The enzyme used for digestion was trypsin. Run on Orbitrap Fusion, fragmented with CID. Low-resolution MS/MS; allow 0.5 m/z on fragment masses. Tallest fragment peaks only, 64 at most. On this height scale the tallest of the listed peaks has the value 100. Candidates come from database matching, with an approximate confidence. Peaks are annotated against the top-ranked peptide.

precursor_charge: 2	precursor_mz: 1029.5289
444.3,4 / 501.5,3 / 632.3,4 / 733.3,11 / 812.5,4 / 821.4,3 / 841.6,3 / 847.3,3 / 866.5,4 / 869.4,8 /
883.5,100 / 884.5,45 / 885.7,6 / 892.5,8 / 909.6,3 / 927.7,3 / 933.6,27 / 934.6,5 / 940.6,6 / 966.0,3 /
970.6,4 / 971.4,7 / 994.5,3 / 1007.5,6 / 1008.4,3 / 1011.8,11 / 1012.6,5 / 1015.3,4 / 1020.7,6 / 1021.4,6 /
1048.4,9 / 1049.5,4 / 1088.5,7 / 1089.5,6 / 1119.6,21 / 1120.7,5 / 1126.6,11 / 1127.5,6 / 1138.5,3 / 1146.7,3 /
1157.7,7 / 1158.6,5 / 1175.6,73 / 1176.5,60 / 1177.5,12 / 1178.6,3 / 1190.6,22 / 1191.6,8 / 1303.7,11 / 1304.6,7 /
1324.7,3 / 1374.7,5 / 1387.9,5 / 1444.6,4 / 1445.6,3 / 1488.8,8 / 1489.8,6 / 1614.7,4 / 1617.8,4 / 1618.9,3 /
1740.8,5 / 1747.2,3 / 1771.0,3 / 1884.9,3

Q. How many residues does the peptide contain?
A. Its length is 21 residues.

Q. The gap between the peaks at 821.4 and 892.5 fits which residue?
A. The peaks are 71.1 apart, matching alanine (A) with residue mass 71.0.

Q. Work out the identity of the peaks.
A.
  821.4 y8
  892.5 y9
  1088.5 y11
  1175.6 y12
  1444.6 y15
  1614.7 y17
  1771.0 y18
  444.3 b4
  883.5 b9
  970.6 b10
  1324.7 b14
  1157.7 y12-H2O
  866.5 b9-NH3
  933.6 b20-H2O^2
  1020.7 precursor-H2O^2
  884.5 b9 isotope
  1089.5 y11 isotope
  1176.5 y12 isotope
  1445.6 y15 isotope

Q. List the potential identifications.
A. VSTRGLGPDSPVASNATESGR (firm, 99%)

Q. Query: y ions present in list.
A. y8, y9, y11, y12, y15, y17 and y18.

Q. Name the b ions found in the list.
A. b4, b9, b10 and b14.

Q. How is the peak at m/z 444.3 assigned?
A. The annotation at m/z 444.3 is b4, which stands for the first 4 residues (VSTR), charge 1+.